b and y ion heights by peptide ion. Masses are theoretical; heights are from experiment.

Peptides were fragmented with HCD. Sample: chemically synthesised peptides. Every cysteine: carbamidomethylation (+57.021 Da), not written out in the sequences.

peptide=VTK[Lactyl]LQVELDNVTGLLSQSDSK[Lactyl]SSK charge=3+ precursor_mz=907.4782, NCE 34
• 1025.475=1000 <y9+>
• 1311.715=796 <b11+>
• 1138.559=468 <y10+>
• 810.384=436 <y7+>
• 656.361=422 <b11++>
• 1409.712=386 <y13+>
• 1308.664=247 <y12+>
• 870.493=236 <b7+>
• 608.325=225 <y5+>
• 741.451=223 <b6+>
• 938.443=210 <y8+>
• 321.177=205 <y3+>
• 642.382=179 <b5+>
• 723.352=172 <y6+>
• 1212.647=170 <b10+>
• 401.239=168 <b3+>
• 201.123=145 <b2+>
• 521.293=116 <y4+>
• 514.324=116 <b4+>
• 1251.643=99 <y11+>
• 147.113=98 <y1+>
• 983.577=97 <b8+>
• 1098.604=71 <b9+>
• 234.145=69 <y2+>
• 606.827=41 <b10++>
• 469.725=34 <y8++>
• 626.325=29 <y11++>
• 371.229=27 <b6++>

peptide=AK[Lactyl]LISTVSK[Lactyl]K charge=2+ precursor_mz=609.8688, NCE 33
• 272.160=1000 <b2+>
• 947.577=776 <y8+>
• 721.409=633 <y6+>
• 834.493=627 <y7+>
• 385.245=441 <b3+>
• 434.261=281 <y3+>
• 347.229=140 <y2+>
• 634.377=129 <y5+>
• 533.329=95 <y4+>
• 147.113=69 <y1+>
• 498.329=34 <b4+>
• 574.350=22 <y9++>
• 585.361=9 <b5+>

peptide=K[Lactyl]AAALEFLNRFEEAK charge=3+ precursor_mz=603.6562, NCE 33
• 769.404=1000 <y13++>
• 804.923=515 <y14++>
• 343.198=433 <b3+>
• 218.150=379 <y2+>
• 147.113=319 <y1+>
• 733.886=314 <y12++>
• 272.160=277 <b2+>
• 1153.600=276 <y9+>
• 698.367=273 <y11++>
• 1282.643=223 <y10+>
• 1006.532=178 <y8+>
• 641.825=149 <y10++>
• 893.448=129 <y7+>
• 577.304=118 <y9++>
• 347.193=64 <y3+>
• 414.235=55 <b4+>
• 1395.727=44 <y11+>
• 796.409=37 <b13++>
• 779.405=36 <y6+>
• 623.304=30 <y5+>
• 312.155=30 <y5++>
• 476.235=29 <y4+>
• 390.206=25 <y6++>
• 916.514=23 <b8+>
• 447.227=21 <y7++>
• 503.769=16 <y8++>

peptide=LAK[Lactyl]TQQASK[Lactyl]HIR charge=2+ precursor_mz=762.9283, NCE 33
• 1140.612=1000 <y9+>
• 1039.564=638 <y8+>
• 911.506=633 <y7+>
• 385.245=548 <b3+>
• 783.447=546 <y6+>
• 712.410=435 <y5+>
• 670.868=290 <y10++>
• 175.119=253 <y1+>
• 425.262=245 <y3+>
• 288.203=138 <y2+>
• 1340.728=118 <y10+>
• 625.378=110 <y4+>
• 570.810=98 <y9++>
• 486.292=96 <b4+>
• 706.386=96 <y11++>
• 185.128=62 <b2+>
• 1237.654=45 <b10+>
• 614.351=44 <b5+>
• 813.446=34 <b7+>

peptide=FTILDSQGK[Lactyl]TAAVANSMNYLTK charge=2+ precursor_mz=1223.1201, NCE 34
• 1041.503=1000 <y9+>
• 1211.609=763 <y11+>
• 1383.694=700 <y13+>
• 249.123=512 <b2+>
• 970.466=508 <y8+>
• 1282.646=416 <y12+>
• 1140.572=407 <y10+>
• 856.423=401 <y7+>
• 638.351=398 <y5+>
• 1042.520=351 <y19++>
• 361.245=347 <y3+>
• 362.207=300 <b3+>
• 147.113=296 <y1+>
• 248.160=263 <y2+>
• 1640.831=229 <y15+>
• 524.308=207 <y4+>
• 769.391=179 <y6+>
• 1062.547=149 <b9+>

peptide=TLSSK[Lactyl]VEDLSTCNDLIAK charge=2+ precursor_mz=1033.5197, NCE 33
• 215.139=1000 <b2+>
• 617.314=608 <b11++>
• 218.150=591 <y2+>
• 302.171=379 <b3+>
• 331.234=374 <y3+>
• 147.113=342 <y1+>
• 444.318=339 <y4+>
• 589.319=270 <b5+>
• 673.388=252 <y6+>
• 559.345=225 <y5+>
• 389.203=136 <b4+>
• 932.457=116 <b8+>

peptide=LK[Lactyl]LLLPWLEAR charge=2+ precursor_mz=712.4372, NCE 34
• 771.415=1000 <y6+>
• 1110.667=869 <y9+>
• 314.207=627 <b2+>
• 427.292=516 <b3+>
• 997.583=492 <y8+>
• 884.499=389 <y7+>
• 540.376=121 <b4+>
• 246.156=109 <y2+>
• 175.119=63 <y1+>
• 674.362=35 <y5+>
• 375.199=26 <y3+>
• 488.283=23 <y4+>
• 386.211=19 <y6++>
• 1310.783=18 <y10+>
• 653.460=12 <b5+>
• 442.753=3 <y7++>

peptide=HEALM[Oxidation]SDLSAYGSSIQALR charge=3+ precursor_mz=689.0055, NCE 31
• 831.468=1000 <y8+>
• 175.119=632 <y1+>
• 994.532=436 <y9+>
• 800.324=285 <b7+>
• 687.415=246 <y6+>
• 689.801=235 <b13++>
• 598.265=226 <b5+>
• 774.447=224 <y7+>
• 913.408=213 <b8+>
• 487.299=188 <y4+>
• 1071.478=179 <b10+>
• 226.119=145 <b4++>
• 288.203=141 <y2+>
• 267.109=138 <b2+>
• 359.240=137 <y3+>
• 600.383=134 <y5+>
• 299.636=128 <b5++>
• 1152.601=117 <y11+>
• 500.724=112 <b9++>
• 400.666=109 <b7++>
• 1000.440=103 <b9+>
• 457.208=101 <b8++>
• 1065.569=100 <y10+>
• 533.288=76 <y10++>
• 734.376=74 <y14++>
• 733.317=64 <b14++>
• 497.769=47 <y9++>
• 343.152=46 <b6++>
• 536.242=35 <b10++>
• 685.297=31 <b6+>
• 387.727=30 <y7++>
• 889.407=29 <b17++>
• 1234.541=29 <b11+>
• 576.804=28 <y11++>
• 864.435=22 <y16++>
• 134.058=18 <b2++>
• 1265.685=15 <y12+>
• 617.774=14 <b11++>
• 300.695=13 <y5++>
• 1291.562=13 <b12+>

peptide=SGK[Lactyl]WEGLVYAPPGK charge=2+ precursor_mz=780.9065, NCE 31
• 398.240=1000 <y4+>
• 147.113=475 <y1+>
• 345.177=429 <b3+>
• 1030.557=175 <y10+>
• 469.277=134 <y5+>
• 301.187=122 <y3+>
• 901.514=119 <y9+>
• 1216.636=110 <y11+>
• 632.340=109 <y6+>
• 531.256=99 <b4+>
• 660.299=96 <b5+>
• 731.409=74 <y7+>
• 204.134=73 <y2+>
• 830.404=45 <b7+>
• 145.061=34 <b2+>
• 717.320=29 <b6+>
• 708.880=27 <y12++>
• 1092.536=21 <b9+>
• 546.772=18 <b9++>
• 1163.573=15 <b10+>
• 929.473=9 <b8+>
• 679.343=4 <b12++>
• 465.240=3 <b8++>

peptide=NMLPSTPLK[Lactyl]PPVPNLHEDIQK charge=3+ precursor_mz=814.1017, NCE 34
• 1386.738=1000 <y12+>
• 246.091=944 <b2+>
• 359.175=720 <b3+>
• 1093.564=462 <y9+>
• 147.113=288 <y1+>
• 693.872=217 <y12++>
• 1289.685=162 <y11+>
• 854.444=160 <b8+>
• 769.384=77 <y6+>
• 503.282=66 <y4+>
• 275.171=60 <y2+>

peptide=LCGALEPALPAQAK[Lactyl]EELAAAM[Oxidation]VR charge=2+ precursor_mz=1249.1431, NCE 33
• 1572.805=1000 <y14+>
• 1853.979=458 <y17+>
• 175.119=207 <y1+>
• 1005.503=192 <y9+>
• 634.334=148 <y6+>
• 786.906=136 <y14++>
• 563.297=118 <y5+>
• 1205.620=110 <y10+>
• 331.143=93 <b3+>